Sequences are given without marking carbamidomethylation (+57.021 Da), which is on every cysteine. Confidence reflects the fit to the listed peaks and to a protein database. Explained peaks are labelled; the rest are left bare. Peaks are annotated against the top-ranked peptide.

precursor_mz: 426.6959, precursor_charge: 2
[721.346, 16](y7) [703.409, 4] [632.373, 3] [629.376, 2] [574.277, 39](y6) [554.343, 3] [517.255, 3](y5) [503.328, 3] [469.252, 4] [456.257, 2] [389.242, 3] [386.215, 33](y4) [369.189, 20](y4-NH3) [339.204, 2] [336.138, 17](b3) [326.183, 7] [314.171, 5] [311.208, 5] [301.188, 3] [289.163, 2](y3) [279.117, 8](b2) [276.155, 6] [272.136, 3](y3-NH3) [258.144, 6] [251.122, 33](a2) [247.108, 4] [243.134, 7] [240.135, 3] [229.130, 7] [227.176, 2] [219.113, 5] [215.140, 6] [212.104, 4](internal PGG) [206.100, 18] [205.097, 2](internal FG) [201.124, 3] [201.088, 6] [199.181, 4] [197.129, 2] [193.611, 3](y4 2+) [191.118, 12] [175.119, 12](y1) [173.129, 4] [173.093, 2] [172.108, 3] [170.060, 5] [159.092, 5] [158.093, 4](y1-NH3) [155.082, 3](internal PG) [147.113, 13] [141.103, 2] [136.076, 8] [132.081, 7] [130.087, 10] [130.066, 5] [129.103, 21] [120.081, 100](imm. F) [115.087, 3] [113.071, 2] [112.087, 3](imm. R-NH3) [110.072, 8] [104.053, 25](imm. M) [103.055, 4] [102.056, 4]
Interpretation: MFGMPGGR
Chance of being right: 0.99
Alternatives: none close
Formula: C36H57N11O9S2
Error: -1.1 ppm
Explained intensity: 58%
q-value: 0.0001
Protein: Uncharacterized protein (NCU00541, V5IQL3)
Species: Neurospora crassa

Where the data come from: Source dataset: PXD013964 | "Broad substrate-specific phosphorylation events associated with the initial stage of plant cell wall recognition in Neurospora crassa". This one is from Neurospora crassa. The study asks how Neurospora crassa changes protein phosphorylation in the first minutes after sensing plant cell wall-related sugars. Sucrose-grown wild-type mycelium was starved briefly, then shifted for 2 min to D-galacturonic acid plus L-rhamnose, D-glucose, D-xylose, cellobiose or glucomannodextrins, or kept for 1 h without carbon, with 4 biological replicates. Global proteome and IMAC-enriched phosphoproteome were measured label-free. Sample conditions: strain: FGSC 2489; genotype: wild type; medium: Vogel's salts, pre-grown on 2% sucrose; treatment: D-galacturonic acid + L-rhamnose; dose: 1 mM each; time: 2 minute. The protease used was trypsin. MS/MS acquired on Q Exactive.